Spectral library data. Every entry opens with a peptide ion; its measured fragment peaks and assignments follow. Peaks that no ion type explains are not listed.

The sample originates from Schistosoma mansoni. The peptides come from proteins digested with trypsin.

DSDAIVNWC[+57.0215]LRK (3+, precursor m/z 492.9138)
130.086 = 5 "y1-NH3+"
157.134 = 16 "internal AI-CO"
159.077 = 6 "internal DA-CO"
159.092 = 20 "W immonium"
175.071 = 47 "a2+"
185.056 = 20 "b2-H2O+"
185.129 = 12 "internal AI"
187.071 = 9 "internal DA"
203.067 = 19 "b2+"
214.118 = 5 "internal VN"
300.083 = 12 "b3-H2O+"
300.156 = 14 "internal DAI"
303.214 = 5 "y2+"
318.093 = 10 "b3+"
416.299 = 6 "y3+"
576.328 = 32 "y4+"
762.406 = 47 "y5+"
859.426 = 17 "y6-NH3+"
876.451 = 100 "y6+"
958.490 = 10 "y7-NH3+"
975.520 = 70 "y7+"
Confidence: 0.99